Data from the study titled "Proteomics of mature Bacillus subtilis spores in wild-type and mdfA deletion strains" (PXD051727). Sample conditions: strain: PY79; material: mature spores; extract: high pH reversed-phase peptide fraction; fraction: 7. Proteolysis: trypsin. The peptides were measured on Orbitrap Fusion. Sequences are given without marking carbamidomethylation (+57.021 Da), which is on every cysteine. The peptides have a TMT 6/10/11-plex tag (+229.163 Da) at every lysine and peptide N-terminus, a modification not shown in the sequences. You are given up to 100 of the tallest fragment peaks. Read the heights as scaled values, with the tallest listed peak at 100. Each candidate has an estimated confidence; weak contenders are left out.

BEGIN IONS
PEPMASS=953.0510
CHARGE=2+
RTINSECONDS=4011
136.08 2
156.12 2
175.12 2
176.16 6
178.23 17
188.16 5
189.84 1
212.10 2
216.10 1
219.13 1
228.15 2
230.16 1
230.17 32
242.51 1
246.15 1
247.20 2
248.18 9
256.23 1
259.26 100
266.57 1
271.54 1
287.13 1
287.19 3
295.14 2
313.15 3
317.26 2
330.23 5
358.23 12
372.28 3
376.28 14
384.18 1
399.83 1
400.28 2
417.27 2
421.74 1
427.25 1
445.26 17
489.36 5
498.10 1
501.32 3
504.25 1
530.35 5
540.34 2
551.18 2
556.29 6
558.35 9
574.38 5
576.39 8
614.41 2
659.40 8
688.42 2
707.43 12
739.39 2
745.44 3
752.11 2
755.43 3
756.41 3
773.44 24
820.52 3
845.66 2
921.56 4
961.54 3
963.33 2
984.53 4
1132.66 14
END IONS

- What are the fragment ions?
  y1+ (376.28); y2+ (489.36); y3+ (576.39); y4+ (707.43); y5+ (820.52); y6+ (921.56); y8+ (1132.66); b1+ (358.23); b2+ (445.26); b3+ (558.35); b4+ (659.40); b5+ (773.44); b7+ (984.53); b2-H2O+ (427.25); b3-H2O+ (540.34); b5-H2O+ (755.43); b5-NH3+ (756.41); a1+ (330.23); a2+ (417.27); a3+ (530.35); a5+ (745.44); internal TNP-H2O (295.14); internal TNP (313.15); intact tag (230.17)

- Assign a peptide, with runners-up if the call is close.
  QSITNPNTIMSIK - firm

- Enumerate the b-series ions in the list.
  b1, b2, b3, b4, b5 and b7.

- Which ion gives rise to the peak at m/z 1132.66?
  What appears at m/z 1132.66 is y8+, namely the last 8 residues (PNTIMSIK), charge 1+.